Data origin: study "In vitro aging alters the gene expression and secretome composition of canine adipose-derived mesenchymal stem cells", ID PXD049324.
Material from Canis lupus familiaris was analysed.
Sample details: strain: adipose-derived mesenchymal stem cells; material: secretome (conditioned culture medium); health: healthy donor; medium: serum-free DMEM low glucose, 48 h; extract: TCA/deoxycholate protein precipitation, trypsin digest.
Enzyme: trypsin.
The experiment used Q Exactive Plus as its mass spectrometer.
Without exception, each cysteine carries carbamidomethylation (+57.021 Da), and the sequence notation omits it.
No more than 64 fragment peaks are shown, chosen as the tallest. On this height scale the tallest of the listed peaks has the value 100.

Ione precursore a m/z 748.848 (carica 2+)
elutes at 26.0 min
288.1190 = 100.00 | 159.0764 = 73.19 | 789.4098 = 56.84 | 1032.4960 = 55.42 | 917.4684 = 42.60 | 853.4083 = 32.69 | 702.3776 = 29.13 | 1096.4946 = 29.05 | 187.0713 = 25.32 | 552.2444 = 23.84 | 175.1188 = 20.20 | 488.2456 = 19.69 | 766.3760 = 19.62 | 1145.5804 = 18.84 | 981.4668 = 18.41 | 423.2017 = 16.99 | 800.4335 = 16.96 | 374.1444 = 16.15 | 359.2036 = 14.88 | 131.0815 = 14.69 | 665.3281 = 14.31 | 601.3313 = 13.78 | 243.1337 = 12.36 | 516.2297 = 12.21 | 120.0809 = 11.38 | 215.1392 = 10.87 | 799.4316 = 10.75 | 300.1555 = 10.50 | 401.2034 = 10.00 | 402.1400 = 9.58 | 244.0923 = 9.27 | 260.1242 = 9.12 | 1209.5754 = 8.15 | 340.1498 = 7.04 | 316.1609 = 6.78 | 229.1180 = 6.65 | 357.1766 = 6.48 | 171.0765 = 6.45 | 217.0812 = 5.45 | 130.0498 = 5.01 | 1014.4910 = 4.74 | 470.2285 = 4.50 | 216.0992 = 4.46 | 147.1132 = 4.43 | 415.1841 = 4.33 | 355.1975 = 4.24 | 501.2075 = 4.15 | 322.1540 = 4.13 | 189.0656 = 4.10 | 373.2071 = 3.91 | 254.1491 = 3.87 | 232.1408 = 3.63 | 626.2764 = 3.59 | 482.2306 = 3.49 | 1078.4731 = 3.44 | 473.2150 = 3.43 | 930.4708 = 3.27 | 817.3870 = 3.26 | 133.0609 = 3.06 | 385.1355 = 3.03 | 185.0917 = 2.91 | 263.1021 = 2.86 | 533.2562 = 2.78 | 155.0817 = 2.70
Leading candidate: TGELDQSTIETM[+15.9949]R
ID confidence: 99%
Lower-ranked matches: n/a
Modified residues: oxidation on M12
Theoretical neutral mass: 1495.6824 Da
Share of listed intensity explained: 83%
Cleavages seen: 11 of 12
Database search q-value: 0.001
Neutral mass: 1495.681 Da
Specificity: one end was not made by the enzyme
Interpreted peaks: 131.0815 a2, 159.0764 b2, 175.1188 y1, 187.0713 int. GE, 215.1392 int. TI, 216.0992 int. QS, 229.1180 int. LD, 243.1337 int. EL, 244.0923 int. DQ, 260.1242 a3, 288.1190 b3, 300.1555 int. GEL, 322.1540 y2, 357.1766 int. LDQ, 359.2036 y3-CH4SO, 373.2071 a4, 401.2034 b4, 415.1841 int. GELD, 423.2017 y3, 482.2306 y8-H2O²⁺, 488.2456 y4-CH4SO, 516.2297 b5, 552.2444 y4, 601.3313 y5-CH4SO, 626.2764 b6-H2O, 665.3281 y5, 702.3776 y6-CH4SO, 766.3760 y6, 789.4098 y7-CH4SO, 853.4083 y7, 917.4684 y8-CH4SO, 981.4668 y8, 1032.4960 y9-CH4SO, 1078.4731 y9-H2O, 1096.4946 y9, 1145.5804 y10-CH4SO, 1209.5754 y10